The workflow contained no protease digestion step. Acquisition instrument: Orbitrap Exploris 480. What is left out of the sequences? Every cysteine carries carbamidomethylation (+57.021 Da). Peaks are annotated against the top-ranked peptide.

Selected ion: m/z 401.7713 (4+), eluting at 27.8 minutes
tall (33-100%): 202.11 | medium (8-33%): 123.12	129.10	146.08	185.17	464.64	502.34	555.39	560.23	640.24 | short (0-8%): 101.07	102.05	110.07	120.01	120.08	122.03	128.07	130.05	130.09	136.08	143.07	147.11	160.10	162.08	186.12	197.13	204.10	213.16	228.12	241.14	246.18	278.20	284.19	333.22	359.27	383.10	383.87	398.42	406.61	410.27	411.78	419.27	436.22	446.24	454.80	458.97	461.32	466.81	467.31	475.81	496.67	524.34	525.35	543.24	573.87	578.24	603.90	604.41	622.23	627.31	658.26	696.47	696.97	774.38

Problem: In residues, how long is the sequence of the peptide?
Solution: 15 amino acid residues.

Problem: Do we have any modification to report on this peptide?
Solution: No reportable modification.

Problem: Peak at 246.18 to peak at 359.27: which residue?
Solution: The residue matching the gap of 113.09 is leucine or isoleucine (L/I), residue mass 113.08.

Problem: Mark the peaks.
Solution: 147.11 = y(1) +K, 246.18 = y(2) +V, 359.27 = y(3) +I, 555.39 = y(5) +PV, 278.20 = y(5)++, 454.80 = y(8)++ +PKQ, 603.90 = y(11)++ +GKL, 464.64 = y(13)+++ +GK, 502.34 = y(14)+++ +L, 213.16 = b(2) +VL, 696.47 = b(7), 461.32 = b(9)++ +PK, 525.35 = b(10)++ +Q, 573.87 = b(11)++ +P, 129.10 = y(1)-H2O, 130.09 = y(1)-NH3, 185.17 = a(2), 101.07 = immonium Q

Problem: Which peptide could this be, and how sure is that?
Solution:
#1 VLGKGKLPKQPVIVK [secure]

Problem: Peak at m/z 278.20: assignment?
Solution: That's y(5)++ at m/z 278.20, in other words the last 5 residues (PVIVK), charge 2+.

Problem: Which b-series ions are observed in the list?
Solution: b2, b7, b9, b10 and b11.

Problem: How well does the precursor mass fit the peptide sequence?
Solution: Theoretical m/z = 401.7710, thus error = +0.8 ppm.